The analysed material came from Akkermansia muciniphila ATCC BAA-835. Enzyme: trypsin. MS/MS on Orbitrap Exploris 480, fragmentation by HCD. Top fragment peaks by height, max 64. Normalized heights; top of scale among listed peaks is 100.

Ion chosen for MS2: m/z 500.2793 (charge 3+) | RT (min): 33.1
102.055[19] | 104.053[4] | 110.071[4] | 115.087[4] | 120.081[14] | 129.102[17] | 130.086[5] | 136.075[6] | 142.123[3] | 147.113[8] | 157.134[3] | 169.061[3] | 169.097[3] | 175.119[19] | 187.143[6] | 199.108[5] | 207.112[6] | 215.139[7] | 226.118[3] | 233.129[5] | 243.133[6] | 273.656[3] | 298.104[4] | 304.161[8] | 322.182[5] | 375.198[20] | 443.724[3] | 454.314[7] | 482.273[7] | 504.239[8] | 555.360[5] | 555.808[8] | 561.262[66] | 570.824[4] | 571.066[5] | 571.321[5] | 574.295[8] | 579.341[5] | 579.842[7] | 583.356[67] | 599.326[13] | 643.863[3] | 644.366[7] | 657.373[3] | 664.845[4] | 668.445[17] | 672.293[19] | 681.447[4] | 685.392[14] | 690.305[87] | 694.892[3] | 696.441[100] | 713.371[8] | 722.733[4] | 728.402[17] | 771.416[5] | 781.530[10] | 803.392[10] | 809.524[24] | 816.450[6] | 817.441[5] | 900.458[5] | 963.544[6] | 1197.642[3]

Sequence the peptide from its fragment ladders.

Taking the precursor at m/z 500.2793 with its charge of 3+, we get a neutral mass of 1497.816 Da.

y ions in order from the C-terminus, measured from water plus a proton (19.018):
y1 175.119: +156.101 = R
y2 304.161: +129.042 = E
y3 375.198: +71.037 = A
y4 504.239: +129.041 = E
y5 561.262: +57.023 = G
y6 690.305: +129.043 = E
y7 803.392: +113.087 = L/I
What is left from the last y ion to MH+: 695.43 = a stretch of undetermined residues

Beginning at a proton (1.007), read the b ions from the N-terminus:
b 454.314: +453.307 = a stretch of undetermined residues
b 583.356: +129.042 = E
b 696.441: +113.085 = L/I
b 809.524: +113.083 = L/I

Together the steps give [gap 453.307]ELLEGEAER, with each open stretch written as its mass. Mass does not tell L from I, so L stands for either.

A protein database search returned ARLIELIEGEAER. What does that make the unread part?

- ARLI: calculated 453.306, observed 453.307
The whole peptide comes to 1497.815 Da, against 1497.816 measured.

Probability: 0.99
Marked peaks:
696.441: b6
690.305: y6
583.356: b5
561.262: y5
809.524: b7
375.198: y3
672.293: y6-H2O
175.119: y1
102.055: imm(E)
668.445: a6
803.392: y7
781.530: a7
504.239: y4
304.161: y2
454.314: b4
215.139: internal IE-CO
243.133: internal IE
555.360: a5